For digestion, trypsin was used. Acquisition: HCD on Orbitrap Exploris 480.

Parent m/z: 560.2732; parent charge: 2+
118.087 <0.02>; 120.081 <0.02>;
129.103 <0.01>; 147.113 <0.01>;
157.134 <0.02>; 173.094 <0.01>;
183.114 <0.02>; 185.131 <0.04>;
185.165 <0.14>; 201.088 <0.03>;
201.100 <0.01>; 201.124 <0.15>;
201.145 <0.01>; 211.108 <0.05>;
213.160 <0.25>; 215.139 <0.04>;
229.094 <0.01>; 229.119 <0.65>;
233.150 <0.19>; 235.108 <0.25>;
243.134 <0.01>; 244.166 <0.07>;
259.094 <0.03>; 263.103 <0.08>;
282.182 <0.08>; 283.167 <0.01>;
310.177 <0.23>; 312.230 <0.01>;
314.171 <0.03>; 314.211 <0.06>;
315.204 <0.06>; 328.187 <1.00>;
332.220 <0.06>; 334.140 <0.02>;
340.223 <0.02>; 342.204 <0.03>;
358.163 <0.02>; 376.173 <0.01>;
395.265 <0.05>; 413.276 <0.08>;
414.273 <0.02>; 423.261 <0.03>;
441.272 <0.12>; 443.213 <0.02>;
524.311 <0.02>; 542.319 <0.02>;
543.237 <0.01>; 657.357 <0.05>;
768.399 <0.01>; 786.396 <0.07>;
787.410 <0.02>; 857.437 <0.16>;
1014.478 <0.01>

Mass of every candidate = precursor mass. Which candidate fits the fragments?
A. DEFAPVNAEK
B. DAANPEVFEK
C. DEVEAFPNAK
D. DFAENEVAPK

D.

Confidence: near certain
Annotated peaks:
- y1, 147.113
- y2, 244.166
- y3, 315.204
- y4, 414.273
- y6, 657.357
- y7, 786.396
- y8, 857.437
- b2, 263.103
- b3, 334.140
- y1-H2O, 129.103
- a2, 235.108
- immonium F, 120.081